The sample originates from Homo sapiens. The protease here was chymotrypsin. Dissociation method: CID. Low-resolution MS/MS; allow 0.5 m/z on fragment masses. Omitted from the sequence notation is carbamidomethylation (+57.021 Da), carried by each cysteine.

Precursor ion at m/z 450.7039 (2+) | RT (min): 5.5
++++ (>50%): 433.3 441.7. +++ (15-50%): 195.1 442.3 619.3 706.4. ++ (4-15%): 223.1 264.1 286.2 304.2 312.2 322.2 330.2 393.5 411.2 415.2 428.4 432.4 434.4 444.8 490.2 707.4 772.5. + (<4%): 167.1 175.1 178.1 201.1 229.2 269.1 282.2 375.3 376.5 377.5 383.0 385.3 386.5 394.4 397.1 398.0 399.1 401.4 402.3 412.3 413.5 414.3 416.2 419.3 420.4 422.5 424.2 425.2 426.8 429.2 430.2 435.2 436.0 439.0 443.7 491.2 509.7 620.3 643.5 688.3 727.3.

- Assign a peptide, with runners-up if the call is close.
  GHSEPSMR
Match probability: 99%
Other possibilities: -

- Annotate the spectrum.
  - 441.7: p-18^2
- 706.4: y6
- 195.1: b2
- 619.3: y5
- 490.2: y4
- 264.1: b3-18
- 707.4: y6 isotope
- 411.2: b4
- 282.2: b3
- 620.3: y5 isotope
- 688.3: y6-18
- 412.3: b4 isotope
- 491.2: y4 isotope
- 175.1: y1
- 167.1: a2

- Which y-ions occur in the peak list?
  y1, y4, y5 and y6.

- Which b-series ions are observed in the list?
  b2, b3 and b4.

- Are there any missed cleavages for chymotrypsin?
  No, none.